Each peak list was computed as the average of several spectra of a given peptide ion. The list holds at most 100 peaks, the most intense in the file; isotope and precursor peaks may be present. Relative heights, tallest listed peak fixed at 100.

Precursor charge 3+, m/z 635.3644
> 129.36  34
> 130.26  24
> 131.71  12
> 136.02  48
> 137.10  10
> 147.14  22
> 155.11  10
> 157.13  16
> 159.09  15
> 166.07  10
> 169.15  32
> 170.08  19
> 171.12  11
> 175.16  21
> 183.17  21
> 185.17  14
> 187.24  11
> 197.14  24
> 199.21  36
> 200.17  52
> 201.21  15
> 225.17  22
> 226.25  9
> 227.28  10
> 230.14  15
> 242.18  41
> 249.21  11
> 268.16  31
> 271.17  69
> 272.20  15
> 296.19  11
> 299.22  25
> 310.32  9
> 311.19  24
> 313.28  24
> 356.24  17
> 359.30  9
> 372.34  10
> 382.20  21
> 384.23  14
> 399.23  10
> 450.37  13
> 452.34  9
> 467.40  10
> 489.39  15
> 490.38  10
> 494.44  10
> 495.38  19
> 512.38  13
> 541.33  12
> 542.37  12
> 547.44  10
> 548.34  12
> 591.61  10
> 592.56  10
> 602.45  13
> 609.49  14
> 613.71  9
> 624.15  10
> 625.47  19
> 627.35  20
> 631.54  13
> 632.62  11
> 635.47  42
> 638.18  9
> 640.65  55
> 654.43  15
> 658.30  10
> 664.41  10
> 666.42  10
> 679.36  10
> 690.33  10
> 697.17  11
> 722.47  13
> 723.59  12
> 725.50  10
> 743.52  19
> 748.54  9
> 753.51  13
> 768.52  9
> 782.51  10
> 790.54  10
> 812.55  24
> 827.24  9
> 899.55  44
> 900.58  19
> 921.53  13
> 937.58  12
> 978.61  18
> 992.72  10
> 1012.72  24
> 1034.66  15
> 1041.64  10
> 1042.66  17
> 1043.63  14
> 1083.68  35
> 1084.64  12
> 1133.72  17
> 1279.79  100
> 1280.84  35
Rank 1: IQAQAIPVAISGQHMLVK
Confidence: 0.99
Chemical formula: C85H146N24O23S | Bond coverage: 13 of 17
Assignments: 147.14 is y(1), 359.30 is y(3), 490.38 is y(4), 627.35 is y(5), 812.55 is y(7), 899.55 is y(8), 1012.72 is y(9), 1083.68 is y(10), 1279.79 is y(12), 640.65 is y(12)^2, 697.17 is y(13)^2, 242.18 is b(2), 313.28 is b(3), 512.38 is b(5), 625.47 is b(6), 722.47 is b(7), 225.17 is b(2)-NH3, 296.19 is b(3)-NH3, 900.58 is y(8) 13C, 1084.64 is y(10) 13C, 1280.84 is y(12) 13C

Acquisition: This sample is of Zea mays origin. How were the ions fragmented? By HCD. Fragment tolerance: 0.5 m/z.